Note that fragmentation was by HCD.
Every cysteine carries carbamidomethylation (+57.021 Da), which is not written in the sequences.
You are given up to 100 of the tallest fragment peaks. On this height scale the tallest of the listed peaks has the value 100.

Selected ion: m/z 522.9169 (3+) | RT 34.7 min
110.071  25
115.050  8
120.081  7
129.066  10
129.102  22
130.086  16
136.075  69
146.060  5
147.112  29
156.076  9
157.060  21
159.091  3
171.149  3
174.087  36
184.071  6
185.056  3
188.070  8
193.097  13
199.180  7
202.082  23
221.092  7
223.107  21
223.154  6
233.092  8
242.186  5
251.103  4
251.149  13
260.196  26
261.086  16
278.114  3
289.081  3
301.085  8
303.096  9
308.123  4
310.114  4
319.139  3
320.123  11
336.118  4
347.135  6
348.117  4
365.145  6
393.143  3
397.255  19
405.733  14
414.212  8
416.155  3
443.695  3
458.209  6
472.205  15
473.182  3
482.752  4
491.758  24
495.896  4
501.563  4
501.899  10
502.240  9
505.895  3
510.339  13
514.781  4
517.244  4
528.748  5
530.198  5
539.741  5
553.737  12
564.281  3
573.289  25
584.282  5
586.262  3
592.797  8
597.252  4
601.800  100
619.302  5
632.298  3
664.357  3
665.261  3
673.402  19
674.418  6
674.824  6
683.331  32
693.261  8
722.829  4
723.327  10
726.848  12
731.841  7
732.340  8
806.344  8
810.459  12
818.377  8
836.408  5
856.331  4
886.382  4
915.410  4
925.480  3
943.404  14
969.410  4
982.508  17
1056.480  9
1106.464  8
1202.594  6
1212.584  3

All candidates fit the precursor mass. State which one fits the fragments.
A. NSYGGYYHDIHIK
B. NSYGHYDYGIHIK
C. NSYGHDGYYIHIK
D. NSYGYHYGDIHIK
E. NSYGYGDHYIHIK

Choose E, NSYGYGDHYIHIK. Looking at matched b and y ions, we get 12 for A, 11 for B, 12 for C, 13 for D and 17 for E.

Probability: 99%
Matched peaks:
601.800 y10^2
136.075 immonium Y
174.087 a2
683.331 y11^2
147.112 y1
260.196 y2
110.071 immonium H
573.289 y9^2
491.758 y8^2
202.082 b2
129.102 y1-18
223.107 int SY-28
397.255 y3
673.402 y5
982.508 y8
130.086 y1-17
405.733 y6^2
510.339 y4
193.097 int YG-28
251.149 int IH
810.459 y6
726.848 y12^2
233.092 int SY-18
592.797 y10-18^2
414.212 int HYI
221.092 int YG
365.145 b3
184.071 b2-18
347.135 b3-18
674.824 y11-17^2
1202.594 y10
223.154 int IH-28
242.186 y2-18
308.123 int SYG
336.118 int YGD
517.244 p-17^3
482.752 y8-18^2
348.117 b3-17
251.103 int SY
310.114 int GDH
564.281 y9-18^2
278.114 int GYG
925.480 y7
185.056 b2-17
416.155 int DHY